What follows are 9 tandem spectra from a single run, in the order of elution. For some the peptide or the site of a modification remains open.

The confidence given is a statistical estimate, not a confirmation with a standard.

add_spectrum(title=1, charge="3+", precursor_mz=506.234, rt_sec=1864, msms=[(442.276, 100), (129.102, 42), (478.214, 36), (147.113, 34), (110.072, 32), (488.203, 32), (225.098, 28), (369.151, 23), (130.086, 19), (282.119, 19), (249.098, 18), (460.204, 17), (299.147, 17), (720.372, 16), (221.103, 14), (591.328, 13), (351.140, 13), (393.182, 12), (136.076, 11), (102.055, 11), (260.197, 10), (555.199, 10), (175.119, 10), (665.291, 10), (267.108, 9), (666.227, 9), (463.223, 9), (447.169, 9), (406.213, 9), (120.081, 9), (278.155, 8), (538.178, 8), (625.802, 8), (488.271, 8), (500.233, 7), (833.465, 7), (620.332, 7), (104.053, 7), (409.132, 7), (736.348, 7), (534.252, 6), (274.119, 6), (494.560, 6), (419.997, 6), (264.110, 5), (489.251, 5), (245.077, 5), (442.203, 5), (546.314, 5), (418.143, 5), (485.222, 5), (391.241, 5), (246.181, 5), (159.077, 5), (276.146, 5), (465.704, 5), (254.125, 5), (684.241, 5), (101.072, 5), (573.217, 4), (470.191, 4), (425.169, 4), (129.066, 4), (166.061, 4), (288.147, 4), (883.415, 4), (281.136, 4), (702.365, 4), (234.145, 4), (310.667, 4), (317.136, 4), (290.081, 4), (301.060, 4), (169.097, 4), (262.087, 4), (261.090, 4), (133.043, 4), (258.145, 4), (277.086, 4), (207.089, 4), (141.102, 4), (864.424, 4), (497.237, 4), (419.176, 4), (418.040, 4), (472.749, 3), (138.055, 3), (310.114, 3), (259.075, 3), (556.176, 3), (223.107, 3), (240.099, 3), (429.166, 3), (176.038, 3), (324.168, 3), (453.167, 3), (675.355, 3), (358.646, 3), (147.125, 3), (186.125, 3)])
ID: EHC(+57.02)EQLEK(+57.02)C(+57.02)VK
Conf.: 0.75
Also possible: other (0.25)
Marked peaks:
imm. Q	101.07
a1+	102.06
imm. H	110.07
y1-H2O+	129.10
y1-NH3+	130.09
imm. C(cam)	133.04
y1+	147.11
y2+	246.18
b2-H2O+	249.10
b2+	267.11
y3+	406.21
b3-H2O+	409.13
y10+++	463.22
y7-NH3++	472.75
precursor-H2O+++	500.23
b4-H2O+	538.18
int. HC(+57.02)EQ	555.20
b4+	556.18
y4+	591.33
y9++	625.80
b5-H2O+	666.23
b5+	684.24
y5-H2O+	702.37
y5+	720.37
y6+	833.47

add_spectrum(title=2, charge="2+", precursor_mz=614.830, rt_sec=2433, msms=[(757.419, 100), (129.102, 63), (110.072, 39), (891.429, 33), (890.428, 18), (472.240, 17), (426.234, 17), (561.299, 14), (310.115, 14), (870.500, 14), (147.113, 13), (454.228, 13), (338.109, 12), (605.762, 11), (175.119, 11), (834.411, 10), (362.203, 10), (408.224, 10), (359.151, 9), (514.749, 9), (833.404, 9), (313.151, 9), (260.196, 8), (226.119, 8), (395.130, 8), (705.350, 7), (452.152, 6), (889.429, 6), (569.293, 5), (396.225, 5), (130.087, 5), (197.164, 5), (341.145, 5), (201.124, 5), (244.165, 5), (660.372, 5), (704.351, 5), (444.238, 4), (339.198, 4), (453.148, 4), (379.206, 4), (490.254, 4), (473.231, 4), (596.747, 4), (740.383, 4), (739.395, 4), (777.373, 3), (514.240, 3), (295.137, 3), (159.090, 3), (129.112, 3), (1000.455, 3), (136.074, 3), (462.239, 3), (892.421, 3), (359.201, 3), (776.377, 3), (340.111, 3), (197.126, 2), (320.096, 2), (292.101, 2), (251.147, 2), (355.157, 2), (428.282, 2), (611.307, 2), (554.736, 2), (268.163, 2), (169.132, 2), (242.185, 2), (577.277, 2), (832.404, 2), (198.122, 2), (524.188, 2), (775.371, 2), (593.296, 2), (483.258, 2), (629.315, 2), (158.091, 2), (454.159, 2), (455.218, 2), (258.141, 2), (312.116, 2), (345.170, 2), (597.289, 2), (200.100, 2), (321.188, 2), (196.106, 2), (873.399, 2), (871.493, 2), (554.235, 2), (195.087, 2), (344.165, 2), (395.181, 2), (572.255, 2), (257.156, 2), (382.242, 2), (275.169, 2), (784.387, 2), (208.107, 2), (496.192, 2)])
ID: (+27.99)-DSKLPVAQSQK
Conf.: 0.55
Also possible: DS(+27.99)KLPVAQSQK (0.30)
Localization is not certain.
Marked peaks, taking the likeliest candidate:
y1-H2O+	129.10
y1-NH3+	130.09
y1+	147.11
y2-NH3+	258.14
int. PVA	268.16
y2+	275.17
b3-H2O+	341.15
y3-NH3+	345.17
b3+	359.15
y3+	362.20
y7++	379.21
int. PVAQ	396.23
b4-H2O+	454.23
b4-NH3+	455.22
b4+	472.24
y4-NH3+	473.23
int. PVAQS	483.26
y4+	490.25
y5+	561.30
b5+	569.29
y6+	660.37
b7+	739.40
y7-NH3+	740.38
y7+	757.42
y8+	870.50

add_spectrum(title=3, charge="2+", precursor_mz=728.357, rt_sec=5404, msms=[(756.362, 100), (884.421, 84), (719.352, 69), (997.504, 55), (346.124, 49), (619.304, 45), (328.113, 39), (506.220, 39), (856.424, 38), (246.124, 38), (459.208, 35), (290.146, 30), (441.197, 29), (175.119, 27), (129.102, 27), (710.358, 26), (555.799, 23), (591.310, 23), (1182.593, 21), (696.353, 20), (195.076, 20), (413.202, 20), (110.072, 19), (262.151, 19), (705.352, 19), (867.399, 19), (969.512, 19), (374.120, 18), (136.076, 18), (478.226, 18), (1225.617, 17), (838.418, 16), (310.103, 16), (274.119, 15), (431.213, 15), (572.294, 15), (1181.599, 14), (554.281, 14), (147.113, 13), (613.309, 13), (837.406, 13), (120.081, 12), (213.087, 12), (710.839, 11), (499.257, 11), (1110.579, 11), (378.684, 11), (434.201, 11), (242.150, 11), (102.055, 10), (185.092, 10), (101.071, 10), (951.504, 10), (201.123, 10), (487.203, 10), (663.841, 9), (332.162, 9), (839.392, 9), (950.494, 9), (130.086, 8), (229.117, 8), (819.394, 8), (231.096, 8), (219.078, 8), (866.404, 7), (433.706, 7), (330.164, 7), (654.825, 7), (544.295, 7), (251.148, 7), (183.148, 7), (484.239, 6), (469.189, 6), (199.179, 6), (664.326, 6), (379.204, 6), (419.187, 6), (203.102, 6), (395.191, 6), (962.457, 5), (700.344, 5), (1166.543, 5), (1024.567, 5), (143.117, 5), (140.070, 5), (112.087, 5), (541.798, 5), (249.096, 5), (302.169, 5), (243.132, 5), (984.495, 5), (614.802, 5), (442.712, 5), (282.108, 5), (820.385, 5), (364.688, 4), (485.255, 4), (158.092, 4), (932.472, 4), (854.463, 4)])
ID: ETDLLQHLSES(+27.99)R
Conf.: 0.80
Also possible: ETDLLQHLS(+27.99)ESR (0.10)
Localization is not certain.
Marked peaks, taking the likeliest candidate:
imm. Q	101.07
a1+	102.06
imm. H	110.07
imm. R-NH3	112.09
y1-NH3+	158.09
y1+	175.12
int. LS	201.12
a2+	203.10
b2-H2O+	213.09
int. DL	229.12
b2+	231.10
int. LQ	242.15
int. HL	251.15
y2+	290.15
b3-H2O+	328.11
int. TDL	330.16
b3+	346.12
y6++	378.68
y3+	419.19
a4+	431.21
y7-H2O++	433.71
y7-NH3++	434.20
b4-H2O+	441.20
y7++	442.71
b4+	459.21
y8++	499.26
y4+	506.22
a5+	544.30
b5-H2O+	554.28
y9++	555.80
b5+	572.29
y10++	613.31
y5+	619.30
y11-H2O++	654.83
y11++	663.84
b6+	700.34
precursor-H2O++	719.35
y6+	756.36
b7-H2O+	819.39
b7-NH3+	820.39
b7+	837.41
y7-H2O+	866.40
y7-NH3+	867.40
y7+	884.42
b8-H2O+	932.47
b8+	950.49
b8+ isotope	951.50
y8+	997.50
y9+	1110.58
y10+	1225.62

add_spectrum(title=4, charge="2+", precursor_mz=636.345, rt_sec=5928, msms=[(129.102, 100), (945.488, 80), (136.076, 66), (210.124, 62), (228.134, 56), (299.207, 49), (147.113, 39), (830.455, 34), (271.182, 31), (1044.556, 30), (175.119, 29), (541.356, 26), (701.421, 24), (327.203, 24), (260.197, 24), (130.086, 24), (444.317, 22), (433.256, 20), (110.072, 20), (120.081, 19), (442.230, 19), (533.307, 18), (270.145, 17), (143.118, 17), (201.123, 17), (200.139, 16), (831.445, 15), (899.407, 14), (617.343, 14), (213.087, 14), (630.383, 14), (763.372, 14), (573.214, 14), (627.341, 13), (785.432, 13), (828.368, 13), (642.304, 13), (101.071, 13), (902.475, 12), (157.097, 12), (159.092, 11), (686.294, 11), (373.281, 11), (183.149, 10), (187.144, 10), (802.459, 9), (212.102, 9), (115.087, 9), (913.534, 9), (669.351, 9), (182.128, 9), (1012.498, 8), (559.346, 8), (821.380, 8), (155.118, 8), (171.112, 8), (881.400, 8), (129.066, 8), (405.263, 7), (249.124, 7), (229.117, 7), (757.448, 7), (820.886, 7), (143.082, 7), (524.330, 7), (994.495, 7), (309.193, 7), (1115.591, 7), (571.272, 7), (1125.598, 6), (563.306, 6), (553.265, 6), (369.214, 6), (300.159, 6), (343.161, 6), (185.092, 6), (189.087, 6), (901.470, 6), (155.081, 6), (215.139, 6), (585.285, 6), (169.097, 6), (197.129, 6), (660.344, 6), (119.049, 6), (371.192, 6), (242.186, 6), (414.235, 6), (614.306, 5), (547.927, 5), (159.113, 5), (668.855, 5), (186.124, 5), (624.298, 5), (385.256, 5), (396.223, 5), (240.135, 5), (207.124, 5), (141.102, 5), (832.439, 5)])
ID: (+27.99)-KAVDEAADALLK
Conf.: 0.90
Also possible: none in contention
Marked peaks:
int. AA-CO	115.09
a1+	129.10
y1-NH3+	130.09
int. AA	143.08
int. AV-CO	143.12
y1+	147.11
b1+	157.10
int. AV	171.11
a2+	200.14
b2-H2O+	210.12
b2+	228.13
y2-H2O+	242.19
y2+	260.20
a3+	299.21
b3-H2O+	309.19
b3+	327.20
int. ADAL	371.19
y3+	373.28
a4+	414.24
b4+	442.23
y4+	444.32
b5-H2O+	553.27
y5+	559.35
b5+	571.27
b6-H2O+	624.30
precursor-H2O++	627.34
y6+	630.38
b6+	642.30
y7+	701.42
b8+	828.37
y8+	830.46
b9-H2O+	881.40
b9+	899.41
y9+	945.49
b10-H2O+	994.50
b10+	1012.50
y10+	1044.56
y11+	1115.59

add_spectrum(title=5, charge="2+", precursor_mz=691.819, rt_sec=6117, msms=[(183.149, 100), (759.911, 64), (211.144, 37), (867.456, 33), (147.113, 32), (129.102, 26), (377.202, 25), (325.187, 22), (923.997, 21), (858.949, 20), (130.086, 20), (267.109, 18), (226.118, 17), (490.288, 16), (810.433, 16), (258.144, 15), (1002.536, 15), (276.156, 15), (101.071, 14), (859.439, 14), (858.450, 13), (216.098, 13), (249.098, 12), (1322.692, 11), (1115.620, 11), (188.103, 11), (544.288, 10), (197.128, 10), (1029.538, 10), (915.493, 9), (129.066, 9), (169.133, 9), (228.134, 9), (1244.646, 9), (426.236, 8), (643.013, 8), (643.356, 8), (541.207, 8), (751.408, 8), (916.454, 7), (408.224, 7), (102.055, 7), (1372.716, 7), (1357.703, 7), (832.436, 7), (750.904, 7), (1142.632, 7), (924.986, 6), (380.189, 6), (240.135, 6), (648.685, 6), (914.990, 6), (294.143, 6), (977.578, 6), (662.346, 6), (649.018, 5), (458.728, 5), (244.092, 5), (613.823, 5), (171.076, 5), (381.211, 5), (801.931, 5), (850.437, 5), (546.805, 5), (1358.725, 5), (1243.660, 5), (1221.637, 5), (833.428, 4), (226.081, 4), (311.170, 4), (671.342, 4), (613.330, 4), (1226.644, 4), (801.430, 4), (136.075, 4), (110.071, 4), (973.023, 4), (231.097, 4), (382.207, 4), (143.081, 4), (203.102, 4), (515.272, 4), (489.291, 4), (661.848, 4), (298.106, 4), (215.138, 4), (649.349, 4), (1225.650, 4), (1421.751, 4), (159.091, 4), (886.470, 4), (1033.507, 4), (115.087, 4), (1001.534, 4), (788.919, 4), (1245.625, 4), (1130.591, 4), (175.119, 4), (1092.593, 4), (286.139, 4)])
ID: TTTVYYIGWC(+47.98)K
Conf.: 0.40
Also possible: other (0.60)
Marked peaks:
y1-H2O+	129.10
y1-NH3+	130.09
imm. Y	136.08
y1+	147.11
imm. W	159.09
b2+	203.10
a3+	276.16
b3-H2O+	286.14
y2+	298.11
y4+	541.21

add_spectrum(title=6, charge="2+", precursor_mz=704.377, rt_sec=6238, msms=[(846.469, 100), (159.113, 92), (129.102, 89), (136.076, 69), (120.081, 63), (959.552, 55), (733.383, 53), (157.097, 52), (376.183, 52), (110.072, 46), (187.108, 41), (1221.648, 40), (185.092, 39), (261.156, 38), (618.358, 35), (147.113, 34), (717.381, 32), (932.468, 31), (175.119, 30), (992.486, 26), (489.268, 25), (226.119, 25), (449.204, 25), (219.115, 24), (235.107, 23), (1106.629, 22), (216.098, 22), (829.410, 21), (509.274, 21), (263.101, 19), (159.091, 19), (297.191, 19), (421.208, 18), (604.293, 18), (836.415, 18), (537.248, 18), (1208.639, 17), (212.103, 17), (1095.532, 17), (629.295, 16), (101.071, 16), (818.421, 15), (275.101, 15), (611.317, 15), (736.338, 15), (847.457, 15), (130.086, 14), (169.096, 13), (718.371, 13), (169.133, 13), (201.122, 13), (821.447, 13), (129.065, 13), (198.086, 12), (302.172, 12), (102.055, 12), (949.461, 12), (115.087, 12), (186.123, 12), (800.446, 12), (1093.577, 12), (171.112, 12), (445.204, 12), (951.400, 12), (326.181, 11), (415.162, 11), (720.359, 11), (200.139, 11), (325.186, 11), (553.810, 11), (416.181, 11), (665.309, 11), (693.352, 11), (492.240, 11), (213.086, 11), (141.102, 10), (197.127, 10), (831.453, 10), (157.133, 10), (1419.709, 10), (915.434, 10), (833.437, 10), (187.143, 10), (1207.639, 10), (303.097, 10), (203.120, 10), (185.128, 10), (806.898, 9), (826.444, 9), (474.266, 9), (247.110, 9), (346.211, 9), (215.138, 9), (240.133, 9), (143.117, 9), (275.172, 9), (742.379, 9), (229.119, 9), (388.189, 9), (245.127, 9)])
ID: SVDFLLDS(+27.99)SLRK
Conf.: 0.45
Also possible: SVDFLLDSS(+27.99)LRK (0.45)
Localization is not certain.
Marked peaks, taking the likeliest candidate:
imm. F	120.08
y1-H2O+	129.10
y1-NH3+	130.09
y1+	147.11
a2+	159.11
b2-H2O+	169.10
b2+	187.11
a4+	421.21
b4+	449.20
int. DFLL	489.27
y9++	553.81
y5+	618.36
y6+	733.38
y7+	846.47
y8+	959.55
y9+	1106.63
y10+	1221.65

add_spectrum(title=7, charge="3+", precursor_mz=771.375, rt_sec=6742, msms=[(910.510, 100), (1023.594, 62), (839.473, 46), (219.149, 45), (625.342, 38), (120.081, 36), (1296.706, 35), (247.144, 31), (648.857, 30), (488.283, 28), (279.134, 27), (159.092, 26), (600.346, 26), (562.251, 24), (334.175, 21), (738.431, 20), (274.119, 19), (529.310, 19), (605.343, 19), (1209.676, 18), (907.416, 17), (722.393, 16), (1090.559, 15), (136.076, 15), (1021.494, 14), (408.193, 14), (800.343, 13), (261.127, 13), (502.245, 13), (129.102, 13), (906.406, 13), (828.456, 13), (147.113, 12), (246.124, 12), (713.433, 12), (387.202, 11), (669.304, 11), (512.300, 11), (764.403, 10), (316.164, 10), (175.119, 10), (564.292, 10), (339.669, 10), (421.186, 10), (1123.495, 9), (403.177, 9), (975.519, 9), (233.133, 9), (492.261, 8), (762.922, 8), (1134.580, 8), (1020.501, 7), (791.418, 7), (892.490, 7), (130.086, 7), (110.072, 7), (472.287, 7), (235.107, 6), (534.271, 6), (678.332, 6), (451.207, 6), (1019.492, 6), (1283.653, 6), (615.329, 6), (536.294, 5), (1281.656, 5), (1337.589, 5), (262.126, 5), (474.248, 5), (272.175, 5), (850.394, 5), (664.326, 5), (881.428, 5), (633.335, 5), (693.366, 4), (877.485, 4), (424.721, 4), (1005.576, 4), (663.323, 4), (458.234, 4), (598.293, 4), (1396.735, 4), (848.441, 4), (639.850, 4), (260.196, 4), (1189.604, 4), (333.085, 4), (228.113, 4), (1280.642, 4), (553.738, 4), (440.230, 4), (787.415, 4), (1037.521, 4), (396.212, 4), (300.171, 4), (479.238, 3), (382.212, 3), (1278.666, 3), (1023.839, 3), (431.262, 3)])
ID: (+27.99)-REHINLGC(+57.02)DVDFDIAGPSIR
Conf.: 0.50
Also possible: other (0.50)
Marked peaks:
imm. H	110.07
imm. F	120.08
y1+	175.12
int. GC(+57.02)D	333.09
b5++	339.67
b6-H2O++	387.20
b6++	396.21
b7++	424.72
b3+	451.21
y4+	472.29
y5+	529.31
a4+	536.29
b9-NH3++	553.74
b9++	562.25
b4+	564.29
y6+	600.35
b11++	669.30
b5+	678.33
y7+	713.43
b6+	791.42
b13++	800.34
y8+	828.46
b7+	848.44
y9+	975.52
y10+	1090.56
b9+	1123.50
y11+	1189.60
b11+	1337.59

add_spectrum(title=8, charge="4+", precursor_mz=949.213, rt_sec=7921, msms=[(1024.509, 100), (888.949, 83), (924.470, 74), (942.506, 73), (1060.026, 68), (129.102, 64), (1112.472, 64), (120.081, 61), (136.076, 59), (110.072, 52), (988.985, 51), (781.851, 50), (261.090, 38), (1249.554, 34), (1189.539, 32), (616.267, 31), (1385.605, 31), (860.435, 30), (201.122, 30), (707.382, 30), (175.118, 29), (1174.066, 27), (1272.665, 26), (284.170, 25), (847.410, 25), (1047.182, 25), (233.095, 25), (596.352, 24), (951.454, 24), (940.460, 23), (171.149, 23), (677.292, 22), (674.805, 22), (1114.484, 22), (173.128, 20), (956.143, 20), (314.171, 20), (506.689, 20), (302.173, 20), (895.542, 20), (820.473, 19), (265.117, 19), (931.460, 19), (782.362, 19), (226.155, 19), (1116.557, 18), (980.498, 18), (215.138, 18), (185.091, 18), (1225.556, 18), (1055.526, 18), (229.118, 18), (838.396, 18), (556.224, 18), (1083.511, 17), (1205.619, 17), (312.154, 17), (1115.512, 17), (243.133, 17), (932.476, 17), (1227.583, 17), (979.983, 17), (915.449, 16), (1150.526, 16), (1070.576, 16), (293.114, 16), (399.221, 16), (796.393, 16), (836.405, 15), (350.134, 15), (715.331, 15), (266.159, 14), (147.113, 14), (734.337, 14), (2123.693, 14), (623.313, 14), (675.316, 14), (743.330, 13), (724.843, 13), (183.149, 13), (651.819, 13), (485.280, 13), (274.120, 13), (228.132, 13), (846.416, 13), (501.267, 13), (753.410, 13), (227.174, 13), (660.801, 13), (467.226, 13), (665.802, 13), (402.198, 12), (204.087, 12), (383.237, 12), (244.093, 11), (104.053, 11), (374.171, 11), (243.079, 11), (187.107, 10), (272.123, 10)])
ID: EMIES(+27.99)MKEGSVVVDLAAEAGGNFETTKPGELYVHK
Conf.: 0.40
Also possible: EMIESMKEGS(+27.99)VVVDLAAEAGGNFETTKPGELYVHK (0.40); other (0.20)
Localization is not certain.
Marked peaks, taking the likeliest candidate:
imm. M	104.05
imm. H	110.07
imm. F	120.08
y1-H2O+	129.10
imm. Y	136.08
y1+	147.11
int. SV	187.11
int. DL-CO	201.12
int. IE-CO	215.14
int. KP	226.16
int. DL	229.12
a2+	233.10
b2-H2O+	243.08
int. IE	243.13
b2+	261.09
y2-H2O+	266.16
int. AAE	272.12
y2+	284.17
int. VVD	314.17
b3+	374.17
y3+	383.24
int. VDLA	399.22
int. KEGS	402.20
b11-H2O++	616.27
b12-H2O++	665.80
b12++	674.81
b13-H2O++	715.33
b14++	781.85
b15++	838.40
y15++	860.44
y16++	888.95
y17-H2O++	915.45
y17++	924.47
y8+	942.51
b27+++	951.45
y18-H2O++	979.98
y18++	988.99
y19++	1024.51
y20++	1060.03
b31+++	1083.51
y21++	1116.56
y22++	1174.07
b11+	1249.55

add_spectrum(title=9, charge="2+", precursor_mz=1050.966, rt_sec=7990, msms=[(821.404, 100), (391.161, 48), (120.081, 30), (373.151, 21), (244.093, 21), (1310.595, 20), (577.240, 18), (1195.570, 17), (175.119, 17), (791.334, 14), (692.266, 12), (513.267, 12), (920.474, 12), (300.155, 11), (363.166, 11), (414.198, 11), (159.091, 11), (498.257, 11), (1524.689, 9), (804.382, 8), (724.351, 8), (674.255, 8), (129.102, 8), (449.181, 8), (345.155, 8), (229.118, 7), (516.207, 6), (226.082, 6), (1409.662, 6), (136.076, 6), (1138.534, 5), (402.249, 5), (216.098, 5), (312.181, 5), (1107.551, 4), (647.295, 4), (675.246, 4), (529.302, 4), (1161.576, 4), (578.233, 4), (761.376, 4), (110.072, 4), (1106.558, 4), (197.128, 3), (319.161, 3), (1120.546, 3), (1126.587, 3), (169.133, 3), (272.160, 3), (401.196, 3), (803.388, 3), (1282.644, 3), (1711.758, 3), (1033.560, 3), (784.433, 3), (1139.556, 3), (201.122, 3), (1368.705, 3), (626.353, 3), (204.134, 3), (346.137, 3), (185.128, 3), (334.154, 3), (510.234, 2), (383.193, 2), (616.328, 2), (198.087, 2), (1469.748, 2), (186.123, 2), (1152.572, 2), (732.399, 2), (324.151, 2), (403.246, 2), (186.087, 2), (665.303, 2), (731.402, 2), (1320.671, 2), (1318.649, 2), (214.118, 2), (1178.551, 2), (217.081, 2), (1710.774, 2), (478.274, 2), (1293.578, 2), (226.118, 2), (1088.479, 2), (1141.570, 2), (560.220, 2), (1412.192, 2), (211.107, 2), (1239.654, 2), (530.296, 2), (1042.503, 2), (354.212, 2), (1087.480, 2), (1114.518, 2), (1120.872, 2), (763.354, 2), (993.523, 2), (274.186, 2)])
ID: (+27.99)-NTFWDVDGSMVPPEWHR
Conf.: 0.85
Also possible: NT(+27.99)FWDVDGSMVPPEWHR (0.05)
Localization is not certain.
Marked peaks, taking the likeliest candidate:
imm. H	110.07
imm. F	120.08
imm. W	159.09
int. VP-CO	169.13
y1+	175.12
int. VP	197.13
a2+	216.10
b2-H2O+	226.08
b2+	244.09
y2+	312.18
int. FW	334.15
a3+	363.17
b3-H2O+	373.15
b3+	391.16
int. FWD	449.18
y3+	498.26
int. PPEW	510.23
int. WDVD	516.21
b4+	577.24
int. PPEWH	647.30
b5-H2O+	674.26
b5-NH3+	675.25
b5+	692.27
y5+	724.35
b6+	791.33
y6-H2O+	803.39
y6-NH3+	804.38
y6+	821.40
y7+	920.47
y10-NH3+	1178.55
y10+	1195.57
y11-NH3+	1293.58
y11+	1310.60
y12+	1409.66
y13+	1524.69
y14+	1710.77

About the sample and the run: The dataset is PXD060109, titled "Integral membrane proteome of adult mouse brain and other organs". The sample under study is from Mus musculus. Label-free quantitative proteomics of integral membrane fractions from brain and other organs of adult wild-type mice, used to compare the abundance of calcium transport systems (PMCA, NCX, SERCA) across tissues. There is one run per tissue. Conditions of this sample: genotype: wild type; material: heart; extract: integral membrane fraction (carbonate-extracted); time: adult. Protein digestion was performed with trypsin.